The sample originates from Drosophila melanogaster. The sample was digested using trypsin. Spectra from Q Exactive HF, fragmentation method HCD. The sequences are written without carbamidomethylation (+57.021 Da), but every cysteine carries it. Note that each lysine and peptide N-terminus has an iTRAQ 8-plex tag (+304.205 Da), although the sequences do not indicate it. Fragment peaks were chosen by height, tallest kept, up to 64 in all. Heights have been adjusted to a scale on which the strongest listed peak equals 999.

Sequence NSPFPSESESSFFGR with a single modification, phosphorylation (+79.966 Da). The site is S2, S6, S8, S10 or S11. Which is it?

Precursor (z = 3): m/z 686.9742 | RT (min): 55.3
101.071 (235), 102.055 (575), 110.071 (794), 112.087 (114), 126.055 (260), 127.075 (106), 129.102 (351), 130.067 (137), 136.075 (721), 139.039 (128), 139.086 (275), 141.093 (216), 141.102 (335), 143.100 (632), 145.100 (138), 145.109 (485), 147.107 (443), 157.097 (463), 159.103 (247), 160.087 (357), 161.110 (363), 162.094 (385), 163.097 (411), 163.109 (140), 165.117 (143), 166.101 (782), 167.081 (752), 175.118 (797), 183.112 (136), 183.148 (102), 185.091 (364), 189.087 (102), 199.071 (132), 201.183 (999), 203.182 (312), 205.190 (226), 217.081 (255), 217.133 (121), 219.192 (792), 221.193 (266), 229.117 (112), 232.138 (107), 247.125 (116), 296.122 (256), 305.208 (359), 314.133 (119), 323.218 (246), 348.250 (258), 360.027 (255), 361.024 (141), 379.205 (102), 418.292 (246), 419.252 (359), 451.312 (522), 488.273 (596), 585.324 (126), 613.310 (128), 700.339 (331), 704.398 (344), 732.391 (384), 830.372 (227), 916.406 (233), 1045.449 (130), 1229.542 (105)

The modification must be on S2, not on S6, to fit b4 at 830.372 and y11 at 1229.542. The ions b4 at 830.372, y8 at 916.406 and y9 at 1045.449 fit S2 and not S8. There is a fit between y6 at 700.339, b4 at 830.372 and y8 at 916.406 and S2, and none between y6 at 700.339, b4 at 830.372 and y8 at 916.406 and S10. The location is S2: NS(+79.97)PFPSESESSFFGR.

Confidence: 99%
Marked peaks: 175.118 y1, 232.138 y2, 379.205 y3, 613.310 y5, 700.339 y6, 916.406 y8, 1045.449 y9, 1229.542 y11, 419.252 b1, 830.372 b4, 488.273 b2-98, 585.324 b3-98, 732.391 b4-98, 102.055 E immonium, 112.087 R-17 immonium, 305.208 tag ion